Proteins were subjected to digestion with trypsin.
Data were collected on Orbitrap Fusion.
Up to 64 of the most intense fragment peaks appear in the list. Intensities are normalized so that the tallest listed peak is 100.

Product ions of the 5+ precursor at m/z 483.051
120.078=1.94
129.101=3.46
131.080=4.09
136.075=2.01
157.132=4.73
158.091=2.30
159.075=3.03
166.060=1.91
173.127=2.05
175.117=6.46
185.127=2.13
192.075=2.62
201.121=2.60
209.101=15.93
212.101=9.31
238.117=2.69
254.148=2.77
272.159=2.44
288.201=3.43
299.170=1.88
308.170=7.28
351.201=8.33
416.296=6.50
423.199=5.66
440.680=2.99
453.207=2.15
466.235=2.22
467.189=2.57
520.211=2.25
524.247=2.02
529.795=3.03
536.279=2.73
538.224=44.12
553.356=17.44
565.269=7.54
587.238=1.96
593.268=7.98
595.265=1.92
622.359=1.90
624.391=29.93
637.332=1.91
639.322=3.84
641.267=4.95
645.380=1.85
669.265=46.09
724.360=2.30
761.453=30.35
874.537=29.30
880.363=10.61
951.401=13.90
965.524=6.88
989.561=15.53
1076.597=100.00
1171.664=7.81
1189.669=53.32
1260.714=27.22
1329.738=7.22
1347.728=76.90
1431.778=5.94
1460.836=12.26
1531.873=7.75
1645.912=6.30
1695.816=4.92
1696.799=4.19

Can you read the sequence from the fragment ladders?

The precursor sits at m/z 483.051 with charge 5+, so the neutral mass is 2410.219 Da.

y ladder, starting at 19.018 for water plus a proton, read from the C-terminus:
y1 175.117: +156.099 = R
y2 288.201: +113.084 = L/I
y3 416.296: +128.095 = K
y4 553.356: +137.060 = H
y5 624.391: +71.035 = A
y6 761.453: +137.062 = H
y7 874.537: +113.084 = L/I
y8 989.561: +115.024 = D
y9 1076.597: +87.036 = S
y10 1189.669: +113.072 = L/I
y11 1260.714: +71.045 = A
y12 1347.728: +87.014 = S
From: last y ion; to: whole peptide (MH+); difference: 1063.50 = a stretch that the mass alone does not identify

b ions in order from the N-terminus, measured from a proton (1.007):
b2 209.101: +208.094 = a gap that fits A + H (order open)
b3 308.170: +99.069 = V
b4 423.199: +115.029 = D
b5 538.224: +115.025 = D
b6 669.265: +131.041 = M
b8 880.363: +211.098 = a gap that fits N + P (order open)
b9 951.401: +71.038 = A

The complement of y 1347.728 lies 113.10 from b 951.401: L/I

These steps get as far as [208.094 Da]VDDM[211.098 Da]ALSALSDLHAHKLR, leaving the gaps open. Mass does not tell L from I, so L stands for either.

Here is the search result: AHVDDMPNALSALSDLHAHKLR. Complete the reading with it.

AH weighs 208.096, for the gap of 208.094.
PN weighs 211.096, for the gap of 211.098.
Calculated mass 2410.218 Da; observed 2410.219 Da.

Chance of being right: 98%
Assignments:
m/z 1076.597: y(9)+
m/z 1347.728: y(12)+
m/z 1189.669: y(10)+
m/z 669.265: b(6)+
m/z 538.224: b(5)+
m/z 761.453: y(6)+
m/z 624.391: y(5)+
m/z 874.537: y(7)+
m/z 1260.714: y(11)+
m/z 553.356: y(4)+
m/z 209.101: b(2)+
m/z 989.561: y(8)+
m/z 951.401: b(9)+
m/z 1460.836: y(13)+
m/z 880.363: b(8)+
m/z 212.101: b(4)++
m/z 1171.664: y(10)-H2O+
m/z 1531.873: y(14)+
m/z 308.170: b(3)+
m/z 1329.738: y(12)-H2O+
m/z 416.296: y(3)+
m/z 175.117: y(1)+
m/z 1645.912: y(15)+
m/z 423.199: b(4)+
m/z 641.267: a(6)+
m/z 131.080: int SA-CO
m/z 288.201: y(2)+
m/z 529.795: y(9)-H2O++
m/z 159.075: int SA
m/z 440.680: b(8)++
m/z 254.148: int ALS-H2O
m/z 201.121: int LS
m/z 467.189: b(9)-H2O++
m/z 272.159: int ALS
m/z 158.091: y(1)-NH3+
m/z 520.211: b(5)-H2O+
m/z 453.207: int SDLH
m/z 185.127: y(4)+++
m/z 173.127: int LS-CO
m/z 622.359: y(11)-NH3++
m/z 299.170: int NAL